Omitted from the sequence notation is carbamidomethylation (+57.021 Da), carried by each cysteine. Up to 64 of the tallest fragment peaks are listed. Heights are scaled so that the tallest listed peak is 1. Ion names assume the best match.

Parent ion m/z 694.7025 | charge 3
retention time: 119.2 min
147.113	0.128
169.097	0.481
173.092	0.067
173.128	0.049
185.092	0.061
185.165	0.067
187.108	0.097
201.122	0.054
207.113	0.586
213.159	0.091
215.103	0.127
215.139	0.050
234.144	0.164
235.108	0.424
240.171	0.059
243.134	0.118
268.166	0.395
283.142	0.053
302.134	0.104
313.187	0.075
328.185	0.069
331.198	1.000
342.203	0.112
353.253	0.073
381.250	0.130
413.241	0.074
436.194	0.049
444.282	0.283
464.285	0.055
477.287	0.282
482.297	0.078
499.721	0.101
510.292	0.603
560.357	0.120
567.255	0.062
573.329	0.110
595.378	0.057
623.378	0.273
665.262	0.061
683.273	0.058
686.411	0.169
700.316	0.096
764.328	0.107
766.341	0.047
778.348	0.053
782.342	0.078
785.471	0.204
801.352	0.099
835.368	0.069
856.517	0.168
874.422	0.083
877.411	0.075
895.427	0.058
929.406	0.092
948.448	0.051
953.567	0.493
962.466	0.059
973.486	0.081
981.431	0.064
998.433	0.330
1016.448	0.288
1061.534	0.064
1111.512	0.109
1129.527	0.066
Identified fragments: {"147.113": "y1", "234.144": "y2", "331.198": "y3", "444.282": "y4", "573.329": "y5", "686.411": "y6", "785.471": "y7", "856.517": "y8", "953.567": "y9", "477.287": "y9++", "235.108": "b2", "801.352": "b7", "929.406": "b8", "1016.448": "b9", "1129.527": "b10", "313.187": "y3-H2O", "683.273": "b6-NH3", "998.433": "b9-H2O", "499.721": "b9-H2O++", "1111.512": "b10-H2O", "207.113": "a2", "169.097": "PA internal", "173.128": "SI-CO internal", "185.092": "PS internal", "185.165": "VL-CO internal", "187.108": "VD-CO internal", "201.122": "SI internal", "213.159": "VL internal", "215.103": "VD internal", "215.139": "LE-CO internal", "243.134": "LE internal", "268.166": "PAV internal", "342.203": "VLE internal", "381.250": "IPAV internal", "413.241": "AVLE internal", "510.292": "PAVLE internal", "623.378": "PAVLEI internal"}
Candidates:
1. YAVDNHTQSIPAVLEIPSK - high, 99%
Mods: none | Precursor mass error: +3.0 ppm | Bonds covered: 13 of 18 | From protein: Probable V-type proton ATPase subunit F (vha-9, Q23680) | Residues: 78-96 | Taxon: Caenorhabditis elegans | Observed mass: 2081.086 Da | Residues the ladder does not order: Y1-A2, V3-T7

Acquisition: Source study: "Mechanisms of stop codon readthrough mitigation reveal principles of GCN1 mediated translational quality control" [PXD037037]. Organisms in this study: Caenorhabditis elegans and Homo sapiens. Digestion of the proteins employed trypsin. Measured on Q Exactive HF (HCD).